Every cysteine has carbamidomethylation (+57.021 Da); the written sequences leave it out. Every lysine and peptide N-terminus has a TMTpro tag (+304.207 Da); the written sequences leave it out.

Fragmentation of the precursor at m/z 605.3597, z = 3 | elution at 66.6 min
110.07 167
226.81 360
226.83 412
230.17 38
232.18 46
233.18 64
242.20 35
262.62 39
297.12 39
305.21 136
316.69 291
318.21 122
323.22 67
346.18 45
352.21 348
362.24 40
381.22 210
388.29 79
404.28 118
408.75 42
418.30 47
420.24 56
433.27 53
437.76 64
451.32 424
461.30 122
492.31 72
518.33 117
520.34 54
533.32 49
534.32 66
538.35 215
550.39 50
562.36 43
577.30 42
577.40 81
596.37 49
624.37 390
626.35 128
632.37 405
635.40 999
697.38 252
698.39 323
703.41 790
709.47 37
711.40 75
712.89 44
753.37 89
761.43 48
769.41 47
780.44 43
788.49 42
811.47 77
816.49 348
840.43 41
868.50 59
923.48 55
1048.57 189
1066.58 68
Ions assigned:
y1 +K: 451.32
y2 +S: 538.35
y3 +P: 635.40
y3++: 318.21
b1 +V: 404.28
b2 +N: 518.33
b3 +N: 632.37
b4 +A: 703.41
b5 +I: 816.49
b7 +YS: 1066.58
y2-H2O: 520.34
y10-NH3++: 697.38
b7-H2O: 1048.57
a5: 788.49
cleaved tag: 305.21
Sequence: VNNAIYSIPSK [0.99]
PTMs: only the fixed ones; Elemental formula: C70[13C]14H138N16[15N]4O23; Theoretical neutral mass: 1813.0595 Da; Mass error: -1.2 ppm; Matched intensity: 48%; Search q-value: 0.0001; Precursor neutral mass: 1813.057 Da

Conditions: Protein digestion was performed with trypsin. Mass spectrometer: Orbitrap Fusion Lumos.